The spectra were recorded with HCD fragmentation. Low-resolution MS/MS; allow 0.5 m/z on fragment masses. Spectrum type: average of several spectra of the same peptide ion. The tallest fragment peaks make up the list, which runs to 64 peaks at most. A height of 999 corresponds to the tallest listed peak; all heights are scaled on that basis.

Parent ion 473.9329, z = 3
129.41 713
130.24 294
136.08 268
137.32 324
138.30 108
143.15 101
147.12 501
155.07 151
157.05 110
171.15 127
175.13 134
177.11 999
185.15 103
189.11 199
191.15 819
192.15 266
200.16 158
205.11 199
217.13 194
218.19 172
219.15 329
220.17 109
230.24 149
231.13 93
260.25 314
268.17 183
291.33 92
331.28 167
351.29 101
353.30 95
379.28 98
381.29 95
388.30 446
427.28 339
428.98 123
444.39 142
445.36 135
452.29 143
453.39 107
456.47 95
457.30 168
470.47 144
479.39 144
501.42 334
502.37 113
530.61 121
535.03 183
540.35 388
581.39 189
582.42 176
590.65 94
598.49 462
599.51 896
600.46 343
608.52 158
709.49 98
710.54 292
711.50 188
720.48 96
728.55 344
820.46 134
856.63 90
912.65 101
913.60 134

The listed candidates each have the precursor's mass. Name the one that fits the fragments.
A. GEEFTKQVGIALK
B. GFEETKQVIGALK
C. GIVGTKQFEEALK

Select B (GFEETKQVIGALK). Matches (b and y ions) = 12 for A, 14 for B and 6 for C.

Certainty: 99%
Explained peaks: 177.11: a2 | 147.12: y1 | 388.30: y4 | 728.55: y7 | 501.42: y5 | 260.25: y2 | 205.11: b2 | 331.28: y3 | 608.52: y11(2+) | 479.39: y9(2+) | 820.46: b7 | 428.98: y8(2+) | 502.37: y5 isotope | 856.63: y8